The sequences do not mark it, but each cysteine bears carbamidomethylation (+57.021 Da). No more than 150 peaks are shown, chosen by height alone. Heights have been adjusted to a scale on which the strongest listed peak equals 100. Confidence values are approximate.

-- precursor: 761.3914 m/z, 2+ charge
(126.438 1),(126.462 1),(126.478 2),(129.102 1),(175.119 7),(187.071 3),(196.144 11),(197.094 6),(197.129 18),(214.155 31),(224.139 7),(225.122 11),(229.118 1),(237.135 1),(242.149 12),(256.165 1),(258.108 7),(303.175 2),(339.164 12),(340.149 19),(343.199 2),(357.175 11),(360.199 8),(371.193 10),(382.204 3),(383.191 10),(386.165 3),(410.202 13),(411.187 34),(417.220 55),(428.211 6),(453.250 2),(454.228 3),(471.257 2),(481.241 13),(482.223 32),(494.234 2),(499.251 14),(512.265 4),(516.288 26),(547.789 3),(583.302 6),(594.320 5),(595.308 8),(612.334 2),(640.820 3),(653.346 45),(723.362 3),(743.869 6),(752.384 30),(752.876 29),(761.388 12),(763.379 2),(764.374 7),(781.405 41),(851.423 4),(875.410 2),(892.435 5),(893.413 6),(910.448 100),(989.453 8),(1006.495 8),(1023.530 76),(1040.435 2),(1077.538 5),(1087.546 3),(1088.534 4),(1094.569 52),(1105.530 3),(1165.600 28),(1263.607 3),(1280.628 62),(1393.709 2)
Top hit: QLDAAIEQHVGGQR, confident
Error: -0.9 ppm
Share of listed intensity explained: 91%
Protein match: Mid2 domain-containing protein (SMACR_04286, A0A8S8ZYD0)
Protein positions: 508-521
Measured neutral mass: 1520.768 Da
Residues whose order the peaks leave open: none
Peak identities: y1 at 175.12 | int(DA) at 187.07 | a2 at 214.16 | b2-H2O at 224.14 | b2-NH3 at 225.12 | int(LD) at 229.12 | int(HV) at 237.14 | b2 at 242.15 | int(AAI) at 256.17 | int(EQ) at 258.11 | y2 at 303.18 | b3-H2O at 339.16 | b3-NH3 at 340.15 | b3 at 357.18 | y3 at 360.20 | int(IEQ) at 371.19 | b4-H2O at 410.20 | b4-NH3 at 411.19 | y4 at 417.22 | b4 at 428.21 | a5 at 471.26 | b5-H2O at 481.24 | b5-NH3 at 482.22 | int(EQHV) at 494.23 | b5 at 499.25 | y9(2+) at 512.27 | y5 at 516.29 | y10(2+) at 547.79 | y11(2+) at 583.30 | b6-H2O at 594.32 | b6-NH3 at 595.31 | b6 at 612.33 | y12(2+) at 640.82 | y6 at 653.35 | b7-H2O at 723.36 | parent-H2O(2+) at 752.38 | parent-NH3(2+) at 752.88 | parent(2+) at 761.39 | y7-NH3 at 764.37 | y7 at 781.41 | b8-H2O at 851.42 | y8-H2O at 892.44 | y8-NH3 at 893.41 | y8 at 910.45 | b9 at 1006.50 | y9 at 1023.53 | y10-NH3 at 1077.54 | b10-H2O at 1087.55 | b10-NH3 at 1088.53 | y10 at 1094.57 | y11 at 1165.60 | y12-NH3 at 1263.61 | y12 at 1280.63 | y13 at 1393.71

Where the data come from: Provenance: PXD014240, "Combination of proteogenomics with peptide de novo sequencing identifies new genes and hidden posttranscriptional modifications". Sample source (organism): Sordaria macrospora. The protein sample was treated with trypsin for digestion.